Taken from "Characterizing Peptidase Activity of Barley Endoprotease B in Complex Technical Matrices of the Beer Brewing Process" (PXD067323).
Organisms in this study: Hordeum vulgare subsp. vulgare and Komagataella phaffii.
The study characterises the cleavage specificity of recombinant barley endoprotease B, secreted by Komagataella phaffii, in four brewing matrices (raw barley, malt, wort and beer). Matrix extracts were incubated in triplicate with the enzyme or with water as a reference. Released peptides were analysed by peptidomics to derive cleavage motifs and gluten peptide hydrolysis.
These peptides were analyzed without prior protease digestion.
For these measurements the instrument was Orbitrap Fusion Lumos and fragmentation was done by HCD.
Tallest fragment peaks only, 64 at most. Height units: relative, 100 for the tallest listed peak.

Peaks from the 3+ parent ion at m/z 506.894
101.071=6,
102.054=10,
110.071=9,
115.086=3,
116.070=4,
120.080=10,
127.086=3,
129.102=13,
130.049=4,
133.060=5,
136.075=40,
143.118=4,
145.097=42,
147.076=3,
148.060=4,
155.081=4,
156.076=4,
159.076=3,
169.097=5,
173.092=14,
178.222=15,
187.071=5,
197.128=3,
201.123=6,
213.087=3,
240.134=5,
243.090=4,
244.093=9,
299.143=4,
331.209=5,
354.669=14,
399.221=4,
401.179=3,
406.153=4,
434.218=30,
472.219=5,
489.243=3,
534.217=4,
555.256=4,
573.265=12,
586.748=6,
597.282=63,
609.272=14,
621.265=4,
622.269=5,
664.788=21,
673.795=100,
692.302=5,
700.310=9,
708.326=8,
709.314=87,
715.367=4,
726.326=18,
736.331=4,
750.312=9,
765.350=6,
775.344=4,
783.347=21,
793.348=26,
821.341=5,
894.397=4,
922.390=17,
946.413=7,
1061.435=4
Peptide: TAERDYGEYC[Carbamidomethyl]RV
ID confidence: firm
Modifications: carbamidomethylation on C10; Calculated monoisotopic mass: 1517.6569 Da; Backbone bonds with an ion: 9 of 11; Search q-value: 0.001; From protein: Bifunctional inhibitor/plant lipid transfer protein/seed storage helical domain-containing protein (LOC123428433, A0A8I6XS48); Residues: 22-33; Organism: Hordeum vulgare; Measured neutral mass: 1517.660 Da
Peak annotations: 673.795 -> y10(2+) | 709.314 -> y11(2+) | 597.282 -> y4 | 145.097 -> a2 | 136.075 -> imm. Y | 434.218 -> y3 | 793.348 -> b7 | 664.788 -> y10-H2O(2+) | 783.347 -> y6 | 726.326 -> y5 | 922.390 -> b8 | 173.092 -> b2 | 609.272 -> y9(2+) | 573.265 -> b5 | 102.054 -> imm. E | 700.310 -> y11-H2O(2+) | 946.413 -> y7 | 765.350 -> a7 | 472.219 -> int. AERD | 187.071 -> int. GE | 894.397 -> a8 | 736.331 -> b6 | 555.256 -> b5-H2O | 299.143 -> y4(2+) | 775.344 -> b7-H2O | 1061.435 -> y8 | 155.081 -> b2-H2O | 159.076 -> int. GE-CO | 401.179 -> int. ERD